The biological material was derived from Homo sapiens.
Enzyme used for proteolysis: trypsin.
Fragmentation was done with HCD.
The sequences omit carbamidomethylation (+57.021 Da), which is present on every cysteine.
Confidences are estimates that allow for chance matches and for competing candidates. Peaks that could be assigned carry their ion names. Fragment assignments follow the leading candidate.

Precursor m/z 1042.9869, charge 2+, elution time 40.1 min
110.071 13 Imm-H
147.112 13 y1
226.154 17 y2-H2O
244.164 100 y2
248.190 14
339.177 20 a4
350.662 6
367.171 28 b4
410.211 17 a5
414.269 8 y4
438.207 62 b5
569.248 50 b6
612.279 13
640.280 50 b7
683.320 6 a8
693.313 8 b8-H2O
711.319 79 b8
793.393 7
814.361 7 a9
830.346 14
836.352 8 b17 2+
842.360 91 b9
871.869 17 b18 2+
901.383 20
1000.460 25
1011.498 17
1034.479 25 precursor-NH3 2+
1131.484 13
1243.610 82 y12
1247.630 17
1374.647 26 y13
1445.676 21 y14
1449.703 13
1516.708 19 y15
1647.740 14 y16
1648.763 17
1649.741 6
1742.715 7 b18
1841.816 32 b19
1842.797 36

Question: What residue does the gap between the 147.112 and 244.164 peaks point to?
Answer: For a gap of 97.052, the match is proline (P), with residue mass 97.053.

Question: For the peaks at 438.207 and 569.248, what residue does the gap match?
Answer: It works out to 131.041, which fits methionine (M) (residue mass 131.040).

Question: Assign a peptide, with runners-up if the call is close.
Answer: {"ATGHAMAAMPSSQETAEAVPK": "confident"}

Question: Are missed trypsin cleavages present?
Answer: No site was missed.

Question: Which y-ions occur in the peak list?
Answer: y1, y2, y4, y12, y13, y14, y15 and y16.

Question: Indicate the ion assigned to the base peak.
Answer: The peak at m/z 244.164 is assigned to y2, which represents the last 2 residues (PK), charge 1+.

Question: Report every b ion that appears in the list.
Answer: b4, b5, b6, b7, b8, b9, b17, b18 and b19.